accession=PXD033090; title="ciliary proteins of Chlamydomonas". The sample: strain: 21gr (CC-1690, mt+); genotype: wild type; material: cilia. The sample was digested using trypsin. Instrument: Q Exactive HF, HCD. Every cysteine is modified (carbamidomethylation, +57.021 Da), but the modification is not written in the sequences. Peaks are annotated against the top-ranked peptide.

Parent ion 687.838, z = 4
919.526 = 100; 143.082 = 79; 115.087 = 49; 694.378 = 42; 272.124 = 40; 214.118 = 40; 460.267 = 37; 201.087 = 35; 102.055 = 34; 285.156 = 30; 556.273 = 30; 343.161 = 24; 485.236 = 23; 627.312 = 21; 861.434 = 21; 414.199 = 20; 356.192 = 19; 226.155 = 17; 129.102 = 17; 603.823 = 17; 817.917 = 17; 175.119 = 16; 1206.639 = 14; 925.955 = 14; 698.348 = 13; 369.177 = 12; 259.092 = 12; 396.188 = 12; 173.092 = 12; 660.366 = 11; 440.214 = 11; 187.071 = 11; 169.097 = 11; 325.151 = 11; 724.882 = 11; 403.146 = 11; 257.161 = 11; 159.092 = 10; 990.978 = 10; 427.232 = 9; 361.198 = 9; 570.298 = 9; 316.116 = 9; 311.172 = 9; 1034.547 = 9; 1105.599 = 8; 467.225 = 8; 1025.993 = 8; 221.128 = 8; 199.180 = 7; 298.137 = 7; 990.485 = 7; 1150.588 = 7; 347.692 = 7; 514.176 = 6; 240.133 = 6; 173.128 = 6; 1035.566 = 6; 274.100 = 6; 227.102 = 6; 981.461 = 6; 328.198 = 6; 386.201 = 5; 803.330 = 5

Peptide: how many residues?
27 amino acid residues.

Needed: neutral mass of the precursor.
Result 2747.323 Da; calc: (m/z − 1.00728) × 4.

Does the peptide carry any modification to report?
No, none.

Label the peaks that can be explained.
immonium E = 102.055, a2 = 115.087, b2 = 143.082, immonium W = 159.092, int TA = 173.092, y1 = 175.119, int GE = 187.071, int AE = 201.087, int AAA = 214.118, int PK = 226.155, int EE = 259.092, b3 = 272.124, int AAAA = 285.156, int GEE = 316.116, b4-H2O = 325.151, b4 = 343.161, y5²⁺ = 347.692, y2 = 361.198, a5 = 386.201, b5-H2O = 396.188, int EESG = 403.146, b5 = 414.199, y3 = 460.267, b6-H2O = 467.225, b6 = 485.236, b7 = 556.273, y10²⁺ = 603.823, b8 = 627.312, y11²⁺ = 660.366, y5 = 694.378, b9 = 698.348, y12²⁺ = 724.882, y14²⁺ = 817.917, y15²⁺ = 861.434, y7 = 919.526, y16²⁺ = 925.955, y17²⁺ = 990.485, y17²⁺ isotope = 990.978, y18²⁺ = 1025.993, y8 = 1034.547, y9 = 1105.599, y10 = 1206.639

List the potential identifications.
AAEAAAAAAAEESGEEITADPKPHVWR - 0.99